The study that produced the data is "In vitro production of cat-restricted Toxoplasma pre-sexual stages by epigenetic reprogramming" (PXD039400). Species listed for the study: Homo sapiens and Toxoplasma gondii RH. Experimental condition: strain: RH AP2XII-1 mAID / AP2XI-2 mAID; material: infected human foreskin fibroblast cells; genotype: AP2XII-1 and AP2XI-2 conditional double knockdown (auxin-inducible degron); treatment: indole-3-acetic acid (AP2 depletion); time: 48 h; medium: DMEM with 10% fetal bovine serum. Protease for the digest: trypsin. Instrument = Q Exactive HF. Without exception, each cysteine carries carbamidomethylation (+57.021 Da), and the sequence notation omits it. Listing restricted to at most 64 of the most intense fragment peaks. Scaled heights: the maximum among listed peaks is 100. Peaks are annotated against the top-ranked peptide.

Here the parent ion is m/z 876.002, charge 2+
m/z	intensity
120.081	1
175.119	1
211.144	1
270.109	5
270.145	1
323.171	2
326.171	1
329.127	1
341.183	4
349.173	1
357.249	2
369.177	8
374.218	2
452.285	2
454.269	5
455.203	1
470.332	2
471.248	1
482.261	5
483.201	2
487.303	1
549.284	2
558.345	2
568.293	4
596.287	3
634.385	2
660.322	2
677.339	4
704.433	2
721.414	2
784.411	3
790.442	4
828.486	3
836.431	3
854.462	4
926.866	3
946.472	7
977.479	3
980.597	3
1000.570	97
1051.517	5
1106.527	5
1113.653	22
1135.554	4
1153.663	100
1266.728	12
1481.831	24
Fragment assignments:
1000.570	y9
1481.831	y14
1113.653	y10
369.177	PGDV internal
482.261	PGDVL internal
270.109	PGD internal
790.442	y7
677.339	y6
452.285	PLLQ internal
549.284	y5
660.322	y6-NH3
349.173	y3
211.144	LP internal
Match: GVLPGDVLPLLQSISDK
Confidence: 90%
PTMs: none | Elemental formula: C79H135N19O25 | Backbone bonds with an ion: 7 of 16 | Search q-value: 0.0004 | Order not fixed by the main ion series: G1-L3, P4-V7, P9-L10, S13-I14, S15-K17